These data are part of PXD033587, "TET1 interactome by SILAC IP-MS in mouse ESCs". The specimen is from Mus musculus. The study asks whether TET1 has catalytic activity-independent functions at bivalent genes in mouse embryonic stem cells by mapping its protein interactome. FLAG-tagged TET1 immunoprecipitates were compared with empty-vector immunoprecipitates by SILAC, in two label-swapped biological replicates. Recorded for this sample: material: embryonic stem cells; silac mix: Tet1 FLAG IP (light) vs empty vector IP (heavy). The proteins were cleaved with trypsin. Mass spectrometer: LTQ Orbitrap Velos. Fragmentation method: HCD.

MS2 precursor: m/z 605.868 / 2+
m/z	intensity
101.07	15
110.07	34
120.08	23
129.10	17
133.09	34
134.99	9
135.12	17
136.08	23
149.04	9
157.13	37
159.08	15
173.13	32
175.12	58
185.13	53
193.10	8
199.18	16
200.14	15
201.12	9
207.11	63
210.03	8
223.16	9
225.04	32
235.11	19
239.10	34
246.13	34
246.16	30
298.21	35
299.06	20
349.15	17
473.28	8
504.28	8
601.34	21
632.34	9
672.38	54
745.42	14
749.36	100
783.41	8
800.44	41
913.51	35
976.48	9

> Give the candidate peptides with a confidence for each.
1) ALLLQAQAGAVR (99%)

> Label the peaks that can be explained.
y1 at 175.12, y7 at 672.38, b2 at 185.13, y8 at 800.44, a2 at 157.13, y9 at 913.51, b3 at 298.21, y6 at 601.34, imm. Q at 101.07, y5 at 473.28, y8-NH3 at 783.41

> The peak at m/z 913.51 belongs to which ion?
m/z 913.51 is due to y9, that is, the last 9 residues (LQAQAGAVR), charge 1+.